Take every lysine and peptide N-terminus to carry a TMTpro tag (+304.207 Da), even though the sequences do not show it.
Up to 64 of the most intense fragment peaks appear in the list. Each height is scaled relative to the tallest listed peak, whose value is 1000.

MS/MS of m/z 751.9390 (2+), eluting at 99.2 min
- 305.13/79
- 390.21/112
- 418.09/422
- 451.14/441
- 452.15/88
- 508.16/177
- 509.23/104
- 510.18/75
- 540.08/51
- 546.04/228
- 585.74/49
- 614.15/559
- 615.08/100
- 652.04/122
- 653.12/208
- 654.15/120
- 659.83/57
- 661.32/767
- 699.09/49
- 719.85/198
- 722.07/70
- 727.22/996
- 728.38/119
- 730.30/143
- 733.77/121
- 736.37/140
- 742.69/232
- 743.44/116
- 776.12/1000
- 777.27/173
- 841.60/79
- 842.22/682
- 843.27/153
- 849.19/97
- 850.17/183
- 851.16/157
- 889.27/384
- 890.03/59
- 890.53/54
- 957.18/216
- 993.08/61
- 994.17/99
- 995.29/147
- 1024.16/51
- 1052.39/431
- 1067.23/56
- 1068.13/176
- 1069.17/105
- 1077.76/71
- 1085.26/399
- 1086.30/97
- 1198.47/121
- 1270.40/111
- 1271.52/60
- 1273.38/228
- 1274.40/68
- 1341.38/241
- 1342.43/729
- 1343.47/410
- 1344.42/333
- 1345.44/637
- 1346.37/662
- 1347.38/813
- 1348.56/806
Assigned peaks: 451.14 is y1 +K, 614.15 is y2 +Y, 727.22 is y3 +I, 842.22 is y4 +D, 957.18 is y5 +D, 1085.26 is y6 +Q, 418.09 is b1 +L, 546.04 is b2 +Q, 661.32 is b3 +D, 776.12 is b4 +D, 889.27 is b5 +I, 1052.39 is b6 +Y, 1067.23 is y6-18, 390.21 is a1, 742.69 is parent-18^2+, 452.15 is y1 isotope, 615.08 is y2 isotope, 728.38 is y3 isotope, 777.27 is b4 isotope, 843.27 is y4 isotope, 1086.30 is y6 isotope
Plausible peptides:
1. LQDDIYK - 0.99
Modifications: only the fixed ones
Chemical formula: C56[13C]14H113N11[15N]4O20
Calculated monoisotopic mass: 1501.8637 Da
Share of listed intensity explained: 48%
Cleavages seen: 6 of 6
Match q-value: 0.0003

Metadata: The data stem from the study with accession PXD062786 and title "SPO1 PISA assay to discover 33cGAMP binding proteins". Sample organism: Bacillus phage SPO1. Protease for the digest: trypsin. Setup: Orbitrap Eclipse, CID. Fragments were measured at unit resolution, so match them within 0.5 m/z.